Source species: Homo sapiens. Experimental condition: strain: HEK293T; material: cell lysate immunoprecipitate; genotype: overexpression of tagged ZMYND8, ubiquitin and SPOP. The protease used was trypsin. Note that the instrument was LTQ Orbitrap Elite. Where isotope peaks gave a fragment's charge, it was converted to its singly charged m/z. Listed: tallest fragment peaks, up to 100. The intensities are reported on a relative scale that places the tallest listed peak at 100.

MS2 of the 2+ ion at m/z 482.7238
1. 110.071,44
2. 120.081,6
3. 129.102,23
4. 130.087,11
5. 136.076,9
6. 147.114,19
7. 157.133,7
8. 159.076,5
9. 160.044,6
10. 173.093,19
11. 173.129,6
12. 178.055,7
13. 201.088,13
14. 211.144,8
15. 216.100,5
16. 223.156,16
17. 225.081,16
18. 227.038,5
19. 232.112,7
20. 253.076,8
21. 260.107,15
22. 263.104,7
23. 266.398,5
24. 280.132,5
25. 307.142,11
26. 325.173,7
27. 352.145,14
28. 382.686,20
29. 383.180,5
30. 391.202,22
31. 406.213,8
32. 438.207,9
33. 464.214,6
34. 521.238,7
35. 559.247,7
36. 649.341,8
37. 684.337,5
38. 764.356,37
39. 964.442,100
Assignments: {"y1": 147.114, "y2": 307.142, "y3": 406.213, "y4": 521.238, "y5": 649.341, "y5++": 325.173, "y6": 764.356, "y6++": 382.686, "b2": 201.088, "y1-H2O": 129.102, "y1-NH3": 130.087, "y7-H2O++": 438.207, "a2": 173.093, "p": 964.442}
Peptide call: AEDKDVC(cam)K, high
Molecular formula: C38H65N11O16S; Precursor mass error: -0.1 ppm; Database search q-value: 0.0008; Organism: Bos taurus; Peptide ends: one end was not made by the enzyme